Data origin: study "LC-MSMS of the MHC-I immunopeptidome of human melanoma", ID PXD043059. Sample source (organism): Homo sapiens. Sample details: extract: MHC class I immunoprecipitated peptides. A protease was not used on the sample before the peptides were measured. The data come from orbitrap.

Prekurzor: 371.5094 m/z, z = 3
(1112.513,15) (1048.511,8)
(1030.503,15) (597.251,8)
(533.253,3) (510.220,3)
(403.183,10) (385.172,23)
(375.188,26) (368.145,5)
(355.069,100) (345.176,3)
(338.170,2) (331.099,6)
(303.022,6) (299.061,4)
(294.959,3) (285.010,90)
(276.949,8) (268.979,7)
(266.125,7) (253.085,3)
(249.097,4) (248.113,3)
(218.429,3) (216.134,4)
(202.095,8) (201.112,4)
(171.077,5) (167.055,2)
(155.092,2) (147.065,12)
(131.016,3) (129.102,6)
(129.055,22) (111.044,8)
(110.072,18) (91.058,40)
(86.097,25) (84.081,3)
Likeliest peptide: HQHLSKESM[Oxidation]
Confidence: 99%
Molecular formula: C45H73N15O16S; Error: -1.5 ppm; Share of listed intensity explained: 31%; Protein: Chromodomain-helicase-DNA-binding protein 4 (CHD4, Q14839); Location: 1832-1840; Protein's organism: Homo sapiens; Measured neutral mass: 1111.506 Da; Stretches of unproven order: H1-Q2, K6-E7, S8-M9
What each peak is: 253.085 (y(2)) | 510.220 (y(4)) | 597.251 (y(5)) | 266.125 (b(2)) | 403.183 (b(3)) | 202.095 (b(3)++) | 533.253 (y(5)-CH4SO) | 248.113 (b(2)-H2O) | 249.097 (b(2)-NH3) | 385.172 (b(3)-H2O) | 375.188 (a(3)) | 1112.513 (precursor) | 345.176 (internal SKE) | 84.081 (imm(K-NH3)) | 86.097 (imm(L/I)) | 110.072 (imm(H))